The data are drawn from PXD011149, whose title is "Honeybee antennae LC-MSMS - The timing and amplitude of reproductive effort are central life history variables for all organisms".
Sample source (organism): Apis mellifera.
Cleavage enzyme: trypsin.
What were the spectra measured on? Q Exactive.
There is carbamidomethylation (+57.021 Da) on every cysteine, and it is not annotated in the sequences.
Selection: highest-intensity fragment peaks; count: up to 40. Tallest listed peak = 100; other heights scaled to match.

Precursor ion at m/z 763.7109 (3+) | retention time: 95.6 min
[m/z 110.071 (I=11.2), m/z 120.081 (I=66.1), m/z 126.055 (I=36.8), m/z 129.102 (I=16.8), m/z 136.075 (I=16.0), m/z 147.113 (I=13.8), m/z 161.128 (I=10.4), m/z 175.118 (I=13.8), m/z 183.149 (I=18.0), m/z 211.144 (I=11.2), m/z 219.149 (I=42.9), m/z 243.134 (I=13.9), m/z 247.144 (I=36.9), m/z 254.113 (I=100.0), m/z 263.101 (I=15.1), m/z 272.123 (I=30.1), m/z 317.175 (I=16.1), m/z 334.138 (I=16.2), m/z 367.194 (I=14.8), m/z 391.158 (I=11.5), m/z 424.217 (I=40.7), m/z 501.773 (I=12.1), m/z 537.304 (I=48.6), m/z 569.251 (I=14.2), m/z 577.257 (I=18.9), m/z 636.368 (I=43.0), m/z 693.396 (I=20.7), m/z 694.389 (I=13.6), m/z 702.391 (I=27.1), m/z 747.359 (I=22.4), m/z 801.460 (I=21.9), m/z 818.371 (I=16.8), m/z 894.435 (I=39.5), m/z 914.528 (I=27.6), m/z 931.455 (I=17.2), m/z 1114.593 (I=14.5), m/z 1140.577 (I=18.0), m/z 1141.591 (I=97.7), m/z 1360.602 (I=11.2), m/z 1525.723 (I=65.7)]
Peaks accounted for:
* 110.071 = H immonium
* 120.081 = F immonium
* 129.102 = y1-H2O
* 147.113 = y1
* 219.149 = a2
* 247.144 = b2
* 577.257 = y5
* 747.359 = y7
* 894.435 = y8
* 1360.602 = y12
* 1525.723 = b14-NH3
Sequences that fit:
- VFLEVGNAVDDHVFGISNNDK 90%
Elemental formula: C101H153N27O34
Theoretical neutral mass: 2288.1073 Da
Share of listed intensity explained: 31%
Backbone bonds with an ion: 6 of 20
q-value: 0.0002
Protein match: Protein disulfide-isomerase (LOC551435, A0A7M7SQD3)
Organism: Apis mellifera
Order not fixed by the main ion series: V1-F2, L3-V9, D10-V13, G15-I16, S17-D20